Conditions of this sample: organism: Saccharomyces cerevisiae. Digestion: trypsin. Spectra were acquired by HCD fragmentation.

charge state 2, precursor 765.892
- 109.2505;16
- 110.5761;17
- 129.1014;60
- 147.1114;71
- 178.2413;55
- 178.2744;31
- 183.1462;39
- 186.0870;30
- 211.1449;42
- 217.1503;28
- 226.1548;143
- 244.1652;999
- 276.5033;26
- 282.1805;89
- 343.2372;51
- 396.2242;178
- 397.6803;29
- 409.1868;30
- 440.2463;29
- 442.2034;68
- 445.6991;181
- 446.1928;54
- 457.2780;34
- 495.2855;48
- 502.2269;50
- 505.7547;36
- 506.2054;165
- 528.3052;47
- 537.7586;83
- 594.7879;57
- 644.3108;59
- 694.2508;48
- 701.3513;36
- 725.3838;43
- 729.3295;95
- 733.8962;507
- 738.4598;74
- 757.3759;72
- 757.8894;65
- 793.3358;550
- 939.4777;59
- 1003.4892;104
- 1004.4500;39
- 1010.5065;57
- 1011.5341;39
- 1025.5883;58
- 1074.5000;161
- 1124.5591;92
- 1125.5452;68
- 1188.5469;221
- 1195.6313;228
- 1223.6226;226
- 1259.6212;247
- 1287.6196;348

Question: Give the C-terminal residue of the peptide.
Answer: It is lysine (K).

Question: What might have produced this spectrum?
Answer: RSM[+15.9949]DGMVPIANVPK
Confidence: almost certain, 99%

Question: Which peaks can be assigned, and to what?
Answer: 244.1652 is y(2) | 793.3358 is b(7) | 733.8962 is precursor-CH4SO++ | 1287.6196 is b(12) | 1259.6212 is a(12) | 1223.6226 is b(12)-CH4SO | 1188.5469 is b(11) | 445.6991 is b(8)++ | 396.2242 is int(PIAN) | 506.2054 is b(4) | 1074.5000 is b(10) | 226.1548 is y(2)-H2O | 1003.4892 is b(9) | 1124.5591 is b(11)-CH4SO | 282.1805 is int(PIA) | 537.7586 is b(10)++ | 738.4598 is y(7) | 757.3759 is precursor-NH3++ | 147.1114 is y(1) | 442.2034 is b(4)-CH4SO | 129.1014 is y(1)-H2O | 644.3108 is b(12)++ | 939.4777 is b(9)-CH4SO | 1025.5883 is y(10) | 594.7879 is b(11)++ | 1010.5065 is b(10)-CH4SO | 343.2372 is y(3) | 528.3052 is y(5) | 211.1449 is int(PI) | 457.2780 is y(4) | 186.0870 is int(AN) | 440.2463 is y(4)-NH3

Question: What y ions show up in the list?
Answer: y1, y2, y3, y4, y5, y7 and y10.

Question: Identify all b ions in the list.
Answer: b4, b7, b8, b9, b10, b11 and b12.

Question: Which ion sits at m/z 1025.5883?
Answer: That peak, m/z 1025.5883, is y(10): the last 10 residues (GMVPIANVPK), charge 1+.